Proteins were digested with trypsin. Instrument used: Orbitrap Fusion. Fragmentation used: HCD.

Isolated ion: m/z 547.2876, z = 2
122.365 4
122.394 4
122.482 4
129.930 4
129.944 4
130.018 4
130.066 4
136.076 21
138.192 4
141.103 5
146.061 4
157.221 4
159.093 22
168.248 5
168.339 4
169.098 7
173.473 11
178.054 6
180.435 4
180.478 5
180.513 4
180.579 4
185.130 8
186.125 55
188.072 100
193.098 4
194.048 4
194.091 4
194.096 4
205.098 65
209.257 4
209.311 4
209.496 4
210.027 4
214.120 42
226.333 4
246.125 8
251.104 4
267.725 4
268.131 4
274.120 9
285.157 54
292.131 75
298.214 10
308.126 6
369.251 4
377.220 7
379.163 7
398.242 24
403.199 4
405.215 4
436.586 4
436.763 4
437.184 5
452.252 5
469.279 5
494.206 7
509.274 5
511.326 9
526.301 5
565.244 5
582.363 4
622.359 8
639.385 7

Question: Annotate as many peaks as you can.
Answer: y1 (205.098), y2 (292.131), b2 (214.120), b3 (285.157), b4 (398.242), b5 (511.326), b6 (582.363), b7 (639.385), y2-H2O (274.120), y3-H2O (437.184), y4-H2O (494.206), y5-H2O (565.244), b3-NH3 (268.131), b7-NH3 (622.359), a2 (186.125), internal AI (185.130), internal YS (251.104), internal AIL (298.214), internal GYS (308.126), internal AILA (369.251), internal AGYS (379.163), internal LAGY (405.215), Y immonium (136.076), W immonium (159.093)

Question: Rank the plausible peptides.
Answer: NVAILAGYSW, confident

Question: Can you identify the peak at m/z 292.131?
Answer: You are looking at y2 at m/z 292.131, which corresponds to the last 2 residues (SW), charge 1+.